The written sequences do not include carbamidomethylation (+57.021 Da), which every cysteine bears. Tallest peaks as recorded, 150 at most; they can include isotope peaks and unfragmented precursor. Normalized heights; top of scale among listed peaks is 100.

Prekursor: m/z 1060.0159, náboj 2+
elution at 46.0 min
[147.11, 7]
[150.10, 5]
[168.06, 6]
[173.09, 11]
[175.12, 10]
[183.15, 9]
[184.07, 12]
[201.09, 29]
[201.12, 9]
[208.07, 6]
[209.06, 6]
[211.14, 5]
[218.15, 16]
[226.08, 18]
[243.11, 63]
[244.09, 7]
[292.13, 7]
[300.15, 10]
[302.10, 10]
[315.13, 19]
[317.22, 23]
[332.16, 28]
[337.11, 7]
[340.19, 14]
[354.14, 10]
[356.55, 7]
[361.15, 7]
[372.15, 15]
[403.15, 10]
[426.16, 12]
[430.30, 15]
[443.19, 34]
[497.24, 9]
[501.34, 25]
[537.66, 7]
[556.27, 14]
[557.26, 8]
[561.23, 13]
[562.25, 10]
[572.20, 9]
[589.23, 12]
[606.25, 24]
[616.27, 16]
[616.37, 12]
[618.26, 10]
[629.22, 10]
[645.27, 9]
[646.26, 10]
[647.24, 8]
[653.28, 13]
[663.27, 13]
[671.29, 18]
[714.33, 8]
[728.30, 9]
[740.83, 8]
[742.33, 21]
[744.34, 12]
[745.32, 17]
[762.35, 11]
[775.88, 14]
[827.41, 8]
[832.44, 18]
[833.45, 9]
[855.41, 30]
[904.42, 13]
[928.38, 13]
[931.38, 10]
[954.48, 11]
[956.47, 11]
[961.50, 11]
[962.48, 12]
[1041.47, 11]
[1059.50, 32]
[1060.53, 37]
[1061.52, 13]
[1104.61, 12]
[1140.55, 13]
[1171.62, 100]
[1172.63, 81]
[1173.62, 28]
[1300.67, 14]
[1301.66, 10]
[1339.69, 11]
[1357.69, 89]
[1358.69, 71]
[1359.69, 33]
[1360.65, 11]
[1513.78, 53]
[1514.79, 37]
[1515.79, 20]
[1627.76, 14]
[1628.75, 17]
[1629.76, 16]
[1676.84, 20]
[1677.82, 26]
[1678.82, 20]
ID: AENQYGVGEPLETDDAIVAK (99%)
Modified residues: none
Elemental formula: C91H143N23O35
Mass error: +2.6 ppm
Matched intensity: 58%
Backbone bonds with an ion: 15 of 19
Neutral mass: 2118.017 Da
Labelled peaks: 147.11 y1, 173.09 a2, 183.15 int. PL-CO, 201.09 b2, 201.12 y2-NH3, 211.14 int. PL, 218.15 y2, 226.08 int. EN-H2O, 243.11 int. NQ, 244.09 int. EN, 292.13 int. QY, 300.15 int. DAI, 302.10 int. DDA, 315.13 b3, 317.22 y3, 340.19 int. EPL, 354.14 int. ENQ-H2O, 372.15 int. ENQ, 426.16 b4-NH3, 430.30 y4, 443.19 b4, 501.34 y5, 589.23 b5-NH3, 606.25 b5, 616.37 y6, 645.27 b6-H2O, 663.27 b6, 745.32 b7-NH3, 762.35 b7, 832.44 y8, 833.45 y8 13C, 931.38 b9-NH3, 1171.62 y11, 1172.63 y11 13C, 1173.62 y11 13C2, 1300.67 y12, 1301.66 y12 13C, 1357.69 y13, 1358.69 y13 13C, 1359.69 y13 13C2, 1513.78 y15, 1676.84 y16

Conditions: Protein cleavage by trypsin. Tandem mass spectra were obtained by HCD.